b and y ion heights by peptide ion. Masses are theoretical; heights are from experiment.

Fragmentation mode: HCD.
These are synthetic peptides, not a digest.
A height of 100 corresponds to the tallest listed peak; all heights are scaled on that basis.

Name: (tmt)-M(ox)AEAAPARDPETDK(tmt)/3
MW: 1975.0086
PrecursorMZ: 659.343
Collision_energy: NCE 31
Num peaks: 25
376.276 52 y1+
377.206 11 b1+
409.727 11 y5++
448.243 3 b2+
467.240 3 y6++
491.303 6 y2+
522.279 12 b8++
545.291 1 y7++
577.285 12 b3+
579.792 100 b9++
580.809 10 y8++
592.350 18 y3+
629.335 72 y9++
648.322 5 b4+
664.854 6 y10++
692.840 12 b11++
700.373 37 y11++
719.360 19 b5+
721.393 4 y4+
764.894 12 y12++
800.412 32 y13++
818.446 83 y5+
887.449 2 b7+
933.473 11 y6+
1158.578 1 b9+

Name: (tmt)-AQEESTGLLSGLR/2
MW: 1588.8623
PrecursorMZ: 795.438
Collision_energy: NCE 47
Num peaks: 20
175.119 100 y1+
288.203 8 y2+
301.207 78 b1+
345.224 13 y3+
429.266 59 b2+
432.257 16 y4+
545.341 10 y5+
558.308 60 b3+
658.425 4 y6+
687.351 51 b4+
715.446 11 y7+
774.383 27 b5+
816.494 5 y8+
875.431 19 b6+
903.526 13 y9+
932.452 51 b7+
1032.568 8 y10+
1045.536 10 b8+
1161.611 3 y11+
1289.670 2 y12+

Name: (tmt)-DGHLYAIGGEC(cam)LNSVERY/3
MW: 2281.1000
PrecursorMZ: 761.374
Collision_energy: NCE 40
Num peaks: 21
182.081 2 y1+
270.142 55 b3++
326.684 51 b4++
338.182 9 y2+
345.197 9 b1+
402.219 17 b2+
408.216 22 b5++
443.735 17 b6++
467.225 4 y3+
539.278 100 b3+
566.293 3 y4+
652.362 26 b4+
767.368 9 y6+
815.425 9 b5+
880.452 4 y7+
886.462 5 b6+
1040.483 5 y8+
1226.547 3 y10+
1283.568 13 y11+
1396.653 3 y12+
1467.690 2 y13+

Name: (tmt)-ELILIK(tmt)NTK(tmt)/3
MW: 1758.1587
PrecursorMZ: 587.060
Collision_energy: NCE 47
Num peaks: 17
359.213 95 b1+
376.276 26 y1+
472.297 100 b2+
474.816 3 y4++
477.323 19 y2+
531.358 5 y5++
584.907 3 b6++
585.381 76 b3+
587.900 7 y6++
591.366 31 y3+
641.929 2 b7++
644.442 5 y7++
698.465 51 b4+
700.984 2 y8++
811.549 15 b5+
948.624 5 y4+
1061.708 2 y5+

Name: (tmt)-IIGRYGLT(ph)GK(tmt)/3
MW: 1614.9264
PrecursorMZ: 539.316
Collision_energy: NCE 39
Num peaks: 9
335.234 48 b4++
343.254 43 b1+
376.276 30 y1+
416.766 6 b5++
433.297 100 y2+
445.276 19 b6++
456.338 27 b2+
501.819 18 b7++
889.546 3 b6+

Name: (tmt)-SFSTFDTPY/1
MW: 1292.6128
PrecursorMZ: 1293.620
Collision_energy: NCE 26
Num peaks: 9
279.134 2 y2+
317.202 3 b1+
464.271 6 b2+
551.303 7 b3+
652.350 13 b4+
799.419 13 b5+
914.446 100 b6+
1015.493 71 b7+
1112.546 2 b8+

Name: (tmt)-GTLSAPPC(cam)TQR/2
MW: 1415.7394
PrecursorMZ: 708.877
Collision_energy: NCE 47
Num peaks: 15
175.119 82 y1+
287.192 40 b1+
303.178 16 y2+
388.239 72 b2+
404.225 10 y3+
501.323 49 b3+
564.256 2 y4+
588.355 100 b4+
659.393 56 b5+
661.309 7 y5+
756.445 2 b6+
758.361 20 y6+
829.398 5 y7+
916.431 5 y8+
1029.515 1 y9+

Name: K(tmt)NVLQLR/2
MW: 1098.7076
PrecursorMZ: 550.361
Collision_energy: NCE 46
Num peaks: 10
175.119 86 y1+
288.203 13 y2+
416.262 11 y3+
472.308 100 b2+
529.346 9 y4+
571.377 74 b3+
628.414 3 y5+
684.461 22 b4+
742.457 3 y6+
812.519 9 b5+

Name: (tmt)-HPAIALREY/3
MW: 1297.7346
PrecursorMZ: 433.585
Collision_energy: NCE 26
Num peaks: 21
182.081 6 y1+
184.118 5 b1++
232.645 9 b2++
268.163 50 b3++
324.705 10 b4++
326.177 1 y5++
360.224 5 b5++
367.229 93 b1+
382.719 2 y6++
418.237 2 y7++
466.764 26 y8++
494.816 1 b7++
535.319 35 b3+
559.338 2 b8++
580.309 25 y4+
648.403 4 b4+
651.346 95 y5+
719.440 2 b5+
764.430 100 y6+
835.467 25 y7+
932.520 4 y8+

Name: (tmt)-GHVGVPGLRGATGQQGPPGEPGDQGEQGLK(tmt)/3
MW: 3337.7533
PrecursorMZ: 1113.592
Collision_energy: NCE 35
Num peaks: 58
287.192 15 b1+
340.208 2 b5++
376.276 41 y1+
424.251 42 b2+
489.360 8 y2+
523.319 34 b3+
546.381 29 y3+
551.838 5 b9++
580.340 41 b4+
615.867 3 b11++
629.335 27 y10++
666.391 5 b12++
674.440 22 y4+
679.409 67 b5+
694.902 6 b13++
758.931 12 b14++
770.894 6 y13++
803.482 5 y5+
819.420 36 y14++
822.960 21 b15++
833.483 2 b7+
847.931 7 y15++
851.471 43 b16++
860.504 22 y6+
899.997 17 b17++
946.567 4 b8+
948.524 2 b18++
977.034 13 b19++
988.562 59 y7+
1041.556 87 b20++
1090.082 3 b21++
1103.589 9 y8+
1118.593 4 b22++
1160.611 7 y9+
1176.106 60 b23++
1230.727 2 b11+
1240.136 4 b24++
1257.664 100 y10+
1268.646 3 b25++
1282.157 2 y24++
1330.683 59 y25++
1333.168 7 b26++
1380.217 5 y26++
1386.706 6 y11+
1388.796 3 b13+
1397.197 6 b27++
1408.728 28 y27++
1425.708 5 b28++
1443.728 5 y12+
1458.262 9 y28++
1482.250 3 b29++
1516.855 4 b14+
1526.792 4 y29++
1540.781 11 y13+
1637.833 9 y14+
1644.913 4 b15+
1694.855 5 y15+
1701.935 10 b16+